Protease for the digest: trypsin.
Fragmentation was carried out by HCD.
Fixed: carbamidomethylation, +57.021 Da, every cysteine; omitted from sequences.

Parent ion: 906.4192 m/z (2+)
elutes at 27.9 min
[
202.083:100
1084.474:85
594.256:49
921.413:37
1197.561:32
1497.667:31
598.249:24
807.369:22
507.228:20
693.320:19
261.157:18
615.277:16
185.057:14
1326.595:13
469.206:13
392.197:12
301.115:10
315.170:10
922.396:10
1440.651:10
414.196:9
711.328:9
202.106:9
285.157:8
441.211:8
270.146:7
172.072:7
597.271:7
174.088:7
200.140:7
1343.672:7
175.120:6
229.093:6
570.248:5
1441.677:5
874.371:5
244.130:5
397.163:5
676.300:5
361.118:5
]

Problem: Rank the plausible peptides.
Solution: SNIGNEIYNNVSDMNK (0.99)

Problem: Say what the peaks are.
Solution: int(GN) at 172.072, a2 at 174.088, b2-NH3 at 185.057, b2 at 202.083, int(NN) at 229.093, y2-NH3 at 244.130, y2 at 261.157, int(NIG) at 285.157, int(GNE) at 301.115, b3 at 315.170, int(DMN) at 361.118, y3 at 392.197, int(IGNE) at 414.196, b5-NH3 at 469.206, y4 at 507.228, y5 at 594.256, b6-NH3 at 598.249, b6 at 615.277, y6-NH3 at 676.300, y6 at 693.320, b7-NH3 at 711.328, y7 at 807.369, y8 at 921.413, y9 at 1084.474, y10 at 1197.561, y11 at 1326.595, y12 at 1440.651, y13 at 1497.667

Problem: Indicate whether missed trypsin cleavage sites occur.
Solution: Zero.